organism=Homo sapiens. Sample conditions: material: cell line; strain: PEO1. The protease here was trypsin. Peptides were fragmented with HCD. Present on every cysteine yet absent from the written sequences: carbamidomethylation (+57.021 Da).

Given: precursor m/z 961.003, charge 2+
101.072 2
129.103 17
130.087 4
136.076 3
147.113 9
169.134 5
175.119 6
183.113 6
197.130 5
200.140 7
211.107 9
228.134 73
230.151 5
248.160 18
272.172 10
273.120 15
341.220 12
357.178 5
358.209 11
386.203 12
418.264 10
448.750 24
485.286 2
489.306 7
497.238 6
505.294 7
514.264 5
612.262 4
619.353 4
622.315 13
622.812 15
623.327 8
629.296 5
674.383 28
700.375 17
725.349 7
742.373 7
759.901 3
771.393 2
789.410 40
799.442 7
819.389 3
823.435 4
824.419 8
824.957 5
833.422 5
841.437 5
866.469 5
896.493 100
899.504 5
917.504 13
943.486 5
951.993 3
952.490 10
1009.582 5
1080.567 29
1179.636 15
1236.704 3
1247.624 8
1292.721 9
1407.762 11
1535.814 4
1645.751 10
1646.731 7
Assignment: ASNLQDLVYKN[Deamidated]GQAGITK
Probability correct: 0.99
Competing matches: nothing close
PTMs: deamidation on N11 | Theoretical neutral mass: 1919.9953 Da | Matched intensity: 58% | Organism: Homo sapiens | Precursor neutral mass: 1919.991 Da | Order taken from the database: A1-N3, G12-Q13, G15-I16
Peak identities:
Q immonium	101.07
y_1-H2O	129.10
y_1-NH3	130.09
Y immonium	136.08
y_1	147.11
internal-NL-CO	200.14
internal-NL	228.13
y_2-H2O	230.15
y_2	248.16
b_3	273.12
internal-LQD	357.18
a_4	358.21
b_4	386.20
y_4	418.26
y_5	489.31
b_5-NH3	497.24
b_5	514.26
b_6-NH3	612.26
b_6	629.30
y_7	674.38
b_7-NH3	725.35
b_7	742.37
y_14-NH3^2	759.90
y_8-H2O	771.39
y_8	789.41
b_8-H2O	823.44
b_8-NH3	824.42
y_15^2	824.96
b_8	841.44
y_9	917.50
prec-H2O^2	951.99
prec-NH3^2	952.49
y_10	1080.57
y_11	1179.64
b_11	1247.62
y_12	1292.72
y_14	1535.81